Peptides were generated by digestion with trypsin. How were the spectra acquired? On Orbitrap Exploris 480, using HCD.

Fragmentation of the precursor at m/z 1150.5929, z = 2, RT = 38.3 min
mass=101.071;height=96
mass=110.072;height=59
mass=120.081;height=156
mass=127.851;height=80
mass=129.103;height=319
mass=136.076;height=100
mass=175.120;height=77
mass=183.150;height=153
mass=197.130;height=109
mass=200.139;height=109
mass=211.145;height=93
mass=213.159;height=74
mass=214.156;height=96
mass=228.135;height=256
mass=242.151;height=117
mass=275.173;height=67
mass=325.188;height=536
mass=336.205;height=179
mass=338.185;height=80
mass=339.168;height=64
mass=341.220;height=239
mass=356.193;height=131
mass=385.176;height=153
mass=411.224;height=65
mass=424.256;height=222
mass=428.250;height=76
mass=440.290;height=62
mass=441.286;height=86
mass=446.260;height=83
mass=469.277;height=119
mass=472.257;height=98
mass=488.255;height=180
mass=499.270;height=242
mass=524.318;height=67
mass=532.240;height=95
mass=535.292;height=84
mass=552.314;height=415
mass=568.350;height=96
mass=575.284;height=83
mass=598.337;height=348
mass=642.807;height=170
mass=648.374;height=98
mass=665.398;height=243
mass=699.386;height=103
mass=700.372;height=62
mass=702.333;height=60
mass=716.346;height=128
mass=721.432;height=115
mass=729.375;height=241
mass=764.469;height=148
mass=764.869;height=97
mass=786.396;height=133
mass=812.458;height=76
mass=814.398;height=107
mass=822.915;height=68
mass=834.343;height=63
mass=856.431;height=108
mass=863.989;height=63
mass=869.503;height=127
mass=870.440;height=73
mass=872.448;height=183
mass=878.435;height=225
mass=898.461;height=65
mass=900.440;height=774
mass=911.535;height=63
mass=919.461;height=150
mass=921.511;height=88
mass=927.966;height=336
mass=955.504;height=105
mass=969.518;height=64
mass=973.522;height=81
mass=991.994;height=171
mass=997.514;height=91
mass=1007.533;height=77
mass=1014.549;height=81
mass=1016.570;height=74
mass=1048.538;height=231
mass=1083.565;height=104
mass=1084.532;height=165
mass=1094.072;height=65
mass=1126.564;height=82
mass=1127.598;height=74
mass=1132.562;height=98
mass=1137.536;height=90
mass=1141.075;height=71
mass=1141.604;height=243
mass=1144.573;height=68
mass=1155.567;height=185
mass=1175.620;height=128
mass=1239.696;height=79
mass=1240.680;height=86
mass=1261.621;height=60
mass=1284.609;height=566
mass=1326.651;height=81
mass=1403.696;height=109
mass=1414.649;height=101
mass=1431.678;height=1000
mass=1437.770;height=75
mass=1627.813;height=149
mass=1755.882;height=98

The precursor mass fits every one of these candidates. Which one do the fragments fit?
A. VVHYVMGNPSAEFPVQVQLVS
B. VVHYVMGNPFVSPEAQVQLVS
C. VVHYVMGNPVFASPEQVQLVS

A, peptide VVHYVMGNPSAEFPVQVQLVS.

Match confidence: 99%
Matched peaks: 101.071 is immonium Q; 110.072 is immonium H; 120.081 is immonium F; 136.076 is immonium Y; 197.130 is int. PV; 200.139 is int. VQ-CO; 213.159 is int. LV; 214.156 is int. QL-CO; 228.135 is int. VQ; 242.151 is int. QL; 325.188 is int. PVQ; 336.205 is b3; 341.220 is int. VQL; 356.193 is int. QVQ; 385.176 is int. PSAE; 424.256 is int. PVQV; 428.250 is y4-H2O; 440.290 is int. VQLV; 446.260 is y4; 469.277 is int. QVQL; 472.257 is int. FPVQ; 499.270 is b4; 532.240 is int. PSAEF; 552.314 is int. PVQVQ; 598.337 is b5; 642.807 is b12^2; 665.398 is int. PVQVQL; 716.346 is b13^2; 729.375 is b6; 764.869 is b14^2; 786.396 is b7; 814.398 is b15^2; 869.503 is y8; 872.448 is a8; 878.435 is b16^2; 900.440 is b8; 919.461 is b17-NH3^2; 927.966 is b17^2; 991.994 is b18^2; 1016.570 is y9; 1048.538 is b19^2; 1084.532 is b10; 1127.598 is y10-H2O; 1137.536 is b11-H2O; 1141.604 is p-H2O^2; 1155.567 is b11; 1284.609 is b12; 1414.649 is b13-NH3; 1431.678 is b13; 1627.813 is b15; 1755.882 is b16